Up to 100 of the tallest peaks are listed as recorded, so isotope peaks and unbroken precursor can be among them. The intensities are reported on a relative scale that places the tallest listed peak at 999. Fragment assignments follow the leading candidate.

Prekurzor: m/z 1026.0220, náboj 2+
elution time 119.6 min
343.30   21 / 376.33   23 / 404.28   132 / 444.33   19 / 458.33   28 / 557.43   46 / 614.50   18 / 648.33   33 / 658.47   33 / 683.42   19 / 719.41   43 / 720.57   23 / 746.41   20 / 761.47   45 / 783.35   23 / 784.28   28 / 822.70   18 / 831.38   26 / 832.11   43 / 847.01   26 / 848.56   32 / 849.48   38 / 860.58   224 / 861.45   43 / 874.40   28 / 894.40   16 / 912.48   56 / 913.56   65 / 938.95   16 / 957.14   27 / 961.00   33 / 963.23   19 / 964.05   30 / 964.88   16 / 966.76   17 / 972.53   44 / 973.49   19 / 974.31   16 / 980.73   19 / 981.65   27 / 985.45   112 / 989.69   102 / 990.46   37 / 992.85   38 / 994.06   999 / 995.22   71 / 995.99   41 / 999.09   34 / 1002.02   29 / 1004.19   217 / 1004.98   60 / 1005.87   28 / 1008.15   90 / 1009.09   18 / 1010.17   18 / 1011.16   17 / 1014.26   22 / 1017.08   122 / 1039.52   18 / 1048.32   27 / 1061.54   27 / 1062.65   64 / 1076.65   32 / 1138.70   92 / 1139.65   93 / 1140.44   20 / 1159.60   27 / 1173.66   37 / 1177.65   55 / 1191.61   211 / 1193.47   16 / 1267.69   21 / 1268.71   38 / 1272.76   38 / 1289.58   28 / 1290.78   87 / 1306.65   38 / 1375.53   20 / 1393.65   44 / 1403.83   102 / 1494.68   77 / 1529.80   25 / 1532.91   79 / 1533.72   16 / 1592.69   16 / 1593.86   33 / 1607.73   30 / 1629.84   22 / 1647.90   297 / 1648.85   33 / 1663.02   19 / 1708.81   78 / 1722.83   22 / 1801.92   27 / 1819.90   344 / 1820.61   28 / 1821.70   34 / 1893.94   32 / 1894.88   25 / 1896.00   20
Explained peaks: b15 1819.90, b13 1647.90, b6 860.58, y11 1191.61, y4 404.28, prec-H2O^2 1017.08, b11 1403.83, b7 989.69, b10 1290.78, b12 1532.91, y16 1708.81, y14 1494.68, y10 1062.65, b9 1177.65, b3 557.43, y7 761.47, y13 1393.65, b6 iso1 861.45, y12 1306.65, b10-H2O 1272.76, y11-H2O 1173.66, b13 iso1 1648.85, b4 658.47, y6 648.33, b8 1076.65, y15 1607.73, y8 874.40, y12-NH3 1289.58, b9-H2O 1159.60, b15-H2O 1801.92, b13-H2O 1629.84, b1 343.30, b2 444.33, b12 iso1 1533.72
Call: (+229.16)-LTLTSDESTLIEDGN(+0.98)GR
Assignment confidence: 0.98
Alternative assignments: n/a
Formula: C82[13C]4H144N21[15N]O35
Monoisotopic mass: 2050.0269 Da
Error: +1.2 ppm
Intensity explained: 44%
Bonds covered: 14 of 16
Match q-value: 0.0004
Protein: Serine incorporator 1 (Serinc1, Q9QZI8)
Taxon: Mus musculus
Precursor neutral mass: 2050.029 Da
Order taken from the database: G14-N15, G16-R17

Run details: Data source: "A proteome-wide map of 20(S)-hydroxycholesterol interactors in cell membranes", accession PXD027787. The sample originates from Mus musculus. Sample conditions: strain: NIH3T3; material: cell lysate; extract: biotinylated 20(S)-hydroxycholesterol probe pulldown; method: TMT6plex labelling, real-time search. Proteolysis was carried out with trypsin. Precursors were fragmented using CID. MS2 resolution: low (0.5 m/z tolerance).